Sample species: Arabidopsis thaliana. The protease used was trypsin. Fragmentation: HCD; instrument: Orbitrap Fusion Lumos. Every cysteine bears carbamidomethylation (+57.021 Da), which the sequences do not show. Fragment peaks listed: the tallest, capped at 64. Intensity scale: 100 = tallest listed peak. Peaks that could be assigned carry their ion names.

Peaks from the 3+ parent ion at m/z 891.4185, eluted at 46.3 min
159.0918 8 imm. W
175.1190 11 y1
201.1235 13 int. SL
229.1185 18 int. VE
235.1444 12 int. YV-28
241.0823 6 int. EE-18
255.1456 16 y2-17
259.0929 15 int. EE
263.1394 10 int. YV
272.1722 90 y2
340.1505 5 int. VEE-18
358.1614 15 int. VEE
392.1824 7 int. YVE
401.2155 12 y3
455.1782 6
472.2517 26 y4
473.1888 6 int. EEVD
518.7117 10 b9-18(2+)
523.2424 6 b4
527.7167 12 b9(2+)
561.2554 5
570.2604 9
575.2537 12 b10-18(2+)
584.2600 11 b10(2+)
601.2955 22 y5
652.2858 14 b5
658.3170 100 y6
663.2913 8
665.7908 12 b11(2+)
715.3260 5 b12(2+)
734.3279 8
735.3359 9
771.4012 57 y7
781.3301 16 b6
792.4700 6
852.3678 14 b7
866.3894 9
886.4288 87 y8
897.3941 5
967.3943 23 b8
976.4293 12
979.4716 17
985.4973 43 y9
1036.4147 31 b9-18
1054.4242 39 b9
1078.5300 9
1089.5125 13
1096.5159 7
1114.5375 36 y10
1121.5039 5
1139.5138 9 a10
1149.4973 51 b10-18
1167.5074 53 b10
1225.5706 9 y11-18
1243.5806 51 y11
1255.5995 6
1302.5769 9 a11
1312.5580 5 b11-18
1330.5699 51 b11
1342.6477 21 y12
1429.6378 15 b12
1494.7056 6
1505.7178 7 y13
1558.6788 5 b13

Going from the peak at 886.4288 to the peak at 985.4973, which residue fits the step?
Difference 99.0685, in line with valine (V) (residue mass 99.0684).

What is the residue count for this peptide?
Its length is 23 residues.

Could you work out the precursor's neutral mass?
A neutral mass of 2671.234 Da follows from (m/z − 1.00728) × 3.

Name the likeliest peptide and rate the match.
AWQHEEADSLYVEEVDIGEAEPR (probable)

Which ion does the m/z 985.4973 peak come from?
m/z 985.4973 is labelled y9, which refers to the last 9 residues (VDIGEAEPR), charge 1+.

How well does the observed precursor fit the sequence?
A theoretical m/z of 891.4085 puts the error at +11.2 ppm.

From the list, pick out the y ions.
y1, y2, y3, y4, y5, y6, y7, y8, y9, y10, y11, y12 and y13.